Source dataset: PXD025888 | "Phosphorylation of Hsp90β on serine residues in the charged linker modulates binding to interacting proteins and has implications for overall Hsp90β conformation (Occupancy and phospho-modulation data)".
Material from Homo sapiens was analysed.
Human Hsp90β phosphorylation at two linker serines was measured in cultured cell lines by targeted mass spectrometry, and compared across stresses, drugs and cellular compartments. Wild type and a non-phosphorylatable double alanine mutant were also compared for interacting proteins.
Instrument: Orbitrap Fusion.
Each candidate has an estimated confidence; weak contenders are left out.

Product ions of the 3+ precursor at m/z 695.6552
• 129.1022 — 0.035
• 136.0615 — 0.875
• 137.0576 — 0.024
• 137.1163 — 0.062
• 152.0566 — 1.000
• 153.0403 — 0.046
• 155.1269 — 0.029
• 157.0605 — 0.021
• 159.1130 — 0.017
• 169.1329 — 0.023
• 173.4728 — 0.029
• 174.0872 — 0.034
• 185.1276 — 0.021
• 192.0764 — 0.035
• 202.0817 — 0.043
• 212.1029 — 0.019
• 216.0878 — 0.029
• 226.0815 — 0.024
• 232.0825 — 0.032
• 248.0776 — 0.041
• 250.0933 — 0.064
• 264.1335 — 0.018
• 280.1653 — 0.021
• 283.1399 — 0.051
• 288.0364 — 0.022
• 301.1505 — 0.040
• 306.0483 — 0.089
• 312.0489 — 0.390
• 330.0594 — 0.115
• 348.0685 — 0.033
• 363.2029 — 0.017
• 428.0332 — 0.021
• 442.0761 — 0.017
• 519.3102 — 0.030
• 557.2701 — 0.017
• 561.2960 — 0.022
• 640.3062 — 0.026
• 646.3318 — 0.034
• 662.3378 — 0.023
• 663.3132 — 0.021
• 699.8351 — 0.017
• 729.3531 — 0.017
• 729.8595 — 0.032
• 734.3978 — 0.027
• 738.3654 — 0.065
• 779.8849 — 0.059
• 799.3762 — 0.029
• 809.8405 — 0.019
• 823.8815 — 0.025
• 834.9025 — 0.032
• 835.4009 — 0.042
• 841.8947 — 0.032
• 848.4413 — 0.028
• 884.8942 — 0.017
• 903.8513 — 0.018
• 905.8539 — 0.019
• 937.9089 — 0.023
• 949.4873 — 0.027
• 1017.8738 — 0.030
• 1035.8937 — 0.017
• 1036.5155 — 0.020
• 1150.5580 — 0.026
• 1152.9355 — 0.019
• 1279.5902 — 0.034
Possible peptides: unknown
Precursor neutral mass: 2083.944 Da